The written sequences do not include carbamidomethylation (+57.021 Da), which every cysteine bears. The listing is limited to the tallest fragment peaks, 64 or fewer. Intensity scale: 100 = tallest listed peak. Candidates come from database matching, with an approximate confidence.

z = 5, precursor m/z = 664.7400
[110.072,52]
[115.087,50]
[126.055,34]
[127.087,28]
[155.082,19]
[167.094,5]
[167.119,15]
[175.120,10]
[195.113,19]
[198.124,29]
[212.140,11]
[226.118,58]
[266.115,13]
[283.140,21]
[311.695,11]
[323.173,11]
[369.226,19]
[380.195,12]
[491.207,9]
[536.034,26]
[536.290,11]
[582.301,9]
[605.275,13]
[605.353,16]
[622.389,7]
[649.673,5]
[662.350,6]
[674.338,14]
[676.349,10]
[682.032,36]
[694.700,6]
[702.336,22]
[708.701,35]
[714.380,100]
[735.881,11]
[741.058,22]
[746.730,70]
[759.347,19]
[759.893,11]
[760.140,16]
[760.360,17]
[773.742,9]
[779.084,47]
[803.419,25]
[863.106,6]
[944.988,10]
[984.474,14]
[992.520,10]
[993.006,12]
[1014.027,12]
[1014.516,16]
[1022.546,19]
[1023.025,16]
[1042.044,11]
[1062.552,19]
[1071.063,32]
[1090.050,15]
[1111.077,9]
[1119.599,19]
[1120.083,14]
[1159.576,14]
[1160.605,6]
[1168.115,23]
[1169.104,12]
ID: PQGPPQQGGHPPPPQGRPQGPPQQGGHPRPPR via the M+1 peak
Match probability: 80%
Runners-up: PQGPPQQ(deam)GGHPPPPQGRPQGPPQQGGHPRPPR (confidence 5%); PQGPPQ(deam)QGGHPPPPQGRPQGPPQQGGHPRPPR (confidence 5%)
Species: Homo sapiens
Peak identities under the best match:
[110.072,52] <imm H>
[115.087,50] <?>
[126.055,34] <?>
[127.087,28] <int(GP-CO)>
[155.082,19] <int(GP)>
[167.094,5] <?>
[167.119,15] <int(PP-CO)>
[175.120,10] <y1>
[195.113,19] <int(PP)>
[198.124,29] <a2>
[212.140,11] <?>
[226.118,58] <b2>
[266.115,13] <b3-NH3>
[283.140,21] <b3>
[311.695,11] <y5²⁺>
[323.173,11] <int(PPQ)>
[369.226,19] <y3>
[380.195,12] <b4>
[491.207,9] <?>
[536.034,26] <?>
[536.290,11] <?>
[582.301,9] <?>
[605.275,13] <?>
[605.353,16] <y5-NH3>
[622.389,7] <y5>
[649.673,5] <y18³⁺>
[662.350,6] <y12²⁺>
[674.338,14] <?>
[676.349,10] <?>
[682.032,36] <y19³⁺>
[694.700,6] <?>
[702.336,22] <?>
[708.701,35] <?>
[714.380,100] <y20³⁺>
[735.881,11] <?>
[741.058,22] <?>
[746.730,70] <y21³⁺>
[759.347,19] <?>
[759.893,11] <?>
[760.140,16] <?>
[760.360,17] <?>
[773.742,9] <?>
[779.084,47] <y22³⁺>
[803.419,25] <y15²⁺>
[863.106,6] <?>
[944.988,10] <?>
[984.474,14] <b10>
[992.520,10] <?>
[993.006,12] <?>
[1014.027,12] <y19-NH3²⁺>
[1014.516,16] <?>
[1022.546,19] <y19²⁺>
[1023.025,16] <?>
[1042.044,11] <?>
[1062.552,19] <y20-NH3²⁺>
[1071.063,32] <y20²⁺>
[1090.050,15] <?>
[1111.077,9] <y21-NH3²⁺>
[1119.599,19] <y21²⁺>
[1120.083,14] <?>
[1159.576,14] <b23²⁺>
[1160.605,6] <?>
[1168.115,23] <y22²⁺>
[1169.104,12] <?>

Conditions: The biological source of the sample is Homo sapiens. Experimental condition: material: induced sputum supernatant. The enzyme used for digestion was trypsin. Fragmentation: HCD.